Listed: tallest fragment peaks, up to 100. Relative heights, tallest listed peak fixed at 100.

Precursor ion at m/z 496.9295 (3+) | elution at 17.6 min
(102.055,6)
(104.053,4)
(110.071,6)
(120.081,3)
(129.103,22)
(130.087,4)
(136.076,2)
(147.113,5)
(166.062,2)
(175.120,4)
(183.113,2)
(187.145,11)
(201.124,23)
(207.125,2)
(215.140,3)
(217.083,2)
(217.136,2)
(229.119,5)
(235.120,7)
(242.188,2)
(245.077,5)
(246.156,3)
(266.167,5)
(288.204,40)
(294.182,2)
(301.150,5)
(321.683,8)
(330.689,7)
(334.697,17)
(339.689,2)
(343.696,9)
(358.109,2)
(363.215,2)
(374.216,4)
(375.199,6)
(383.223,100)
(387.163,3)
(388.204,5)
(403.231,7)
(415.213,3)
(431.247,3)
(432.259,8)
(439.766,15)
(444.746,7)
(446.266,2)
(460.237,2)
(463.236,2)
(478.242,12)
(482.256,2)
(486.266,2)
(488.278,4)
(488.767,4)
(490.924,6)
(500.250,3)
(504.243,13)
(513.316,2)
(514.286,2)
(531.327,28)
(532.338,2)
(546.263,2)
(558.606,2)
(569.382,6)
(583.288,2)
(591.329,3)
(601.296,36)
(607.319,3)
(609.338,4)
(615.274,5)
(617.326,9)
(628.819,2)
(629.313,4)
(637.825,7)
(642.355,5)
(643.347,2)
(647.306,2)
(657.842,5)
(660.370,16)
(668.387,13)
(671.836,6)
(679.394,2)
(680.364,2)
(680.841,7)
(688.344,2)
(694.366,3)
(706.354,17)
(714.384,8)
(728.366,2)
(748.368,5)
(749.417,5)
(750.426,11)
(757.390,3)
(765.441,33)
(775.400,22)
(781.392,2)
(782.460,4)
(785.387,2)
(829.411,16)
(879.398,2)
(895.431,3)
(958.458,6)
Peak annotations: 102.06: immonium E; 129.10: y1-H2O; 130.09: y1-NH3; 147.11: y1; 187.15: a2; 215.14: b2; 266.17: y4^2+; 301.15: b5^2+; 321.68: y5-H2O^2+; 330.69: y5^2+; 387.16: internal RDD; 388.20: y6^2+; 415.21: b7^2+; 432.26: y3; 444.75: y7^2+; 486.27: b4; 490.92: p-H2O^3+; 500.25: internal IRDD; 513.32: y4-H2O; 531.33: y4; 583.29: b5-H2O; 601.30: b5; 607.32: b10^2+; 628.82: y10-H2O^2+; 629.31: y10-NH3^2+; 637.83: y10^2+; 642.36: y5-H2O; 643.35: y5-NH3; 660.37: y5; 671.84: b11^2+; 694.37: y11^2+; 714.38: b6; 757.39: y6-H2O; 775.40: y6; 829.41: b7; 958.46: b8
Proposed sequence: TIRDDLDEVREK
Certainty: secure
Formula: C61H105N19O24 | Precursor mass error: +5.8 ppm | Bond coverage: 10 of 11 | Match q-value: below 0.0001 | From protein: Uncharacterized protein (MMP1268, Q6LXT0) | Residues: 85-96 | Species: Methanococcus maripaludis | Neutral mass: 1487.767 Da | Residues the ladder does not order: R3-D4

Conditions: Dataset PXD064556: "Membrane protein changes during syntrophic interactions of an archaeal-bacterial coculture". Species listed for the study: Nitratidesulfovibrio vulgaris str. Hildenborough and Methanococcus maripaludis S2. The sample: material: whole cells; medium: CCMA medium, anaerobic, 37 °C; time: stationary phase. Protease for the digest: trypsin. How were the spectra acquired? On Orbitrap Exploris 480, using HCD.